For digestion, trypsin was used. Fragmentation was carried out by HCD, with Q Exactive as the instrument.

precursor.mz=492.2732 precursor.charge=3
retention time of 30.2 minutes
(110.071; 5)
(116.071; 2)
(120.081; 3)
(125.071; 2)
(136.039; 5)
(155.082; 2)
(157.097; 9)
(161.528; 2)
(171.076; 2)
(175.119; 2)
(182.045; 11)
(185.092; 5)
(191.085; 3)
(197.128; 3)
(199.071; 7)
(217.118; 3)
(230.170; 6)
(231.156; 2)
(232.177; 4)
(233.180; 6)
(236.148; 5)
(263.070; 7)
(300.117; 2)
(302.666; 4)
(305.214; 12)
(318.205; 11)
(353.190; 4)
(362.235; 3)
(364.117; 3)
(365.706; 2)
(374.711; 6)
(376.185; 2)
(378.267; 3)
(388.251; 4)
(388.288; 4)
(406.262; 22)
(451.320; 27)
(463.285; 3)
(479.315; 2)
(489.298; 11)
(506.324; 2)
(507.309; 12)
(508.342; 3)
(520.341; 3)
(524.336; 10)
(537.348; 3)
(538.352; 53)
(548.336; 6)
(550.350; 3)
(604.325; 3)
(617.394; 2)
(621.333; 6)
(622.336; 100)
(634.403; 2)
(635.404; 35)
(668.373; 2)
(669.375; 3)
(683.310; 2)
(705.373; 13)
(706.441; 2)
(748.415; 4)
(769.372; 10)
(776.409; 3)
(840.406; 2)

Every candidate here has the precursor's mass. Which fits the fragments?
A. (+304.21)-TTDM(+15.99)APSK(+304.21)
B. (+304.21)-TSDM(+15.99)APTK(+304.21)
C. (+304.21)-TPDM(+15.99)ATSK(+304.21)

Answer: A, (+304.21)-TTDM(+15.99)APSK(+304.21). Matched fragment ions of the b and y series: 10 for A, 2 for B and 3 for C.

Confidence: 0.99
Marked peaks:
* 451.32 = y1
* 538.35 = y2
* 635.40 = y3
* 318.21 = y3^2+
* 706.44 = y4
* 406.26 = b1
* 507.31 = b2
* 622.34 = b3
* 769.37 = b4
* 840.41 = b5
* 520.34 = y2-H2O
* 617.39 = y3-H2O
* 489.30 = b2-H2O
* 604.33 = b3-H2O
* 705.37 = b4-CH4SO
* 776.41 = b5-CH4SO
* 378.27 = a1
* 479.32 = a2
* 157.10 = internal PS-CO
* 185.09 = internal PS
* 263.07 = internal DM(+15.99)
* 364.12 = internal TDM(+15.99)
* 305.21 = whole tag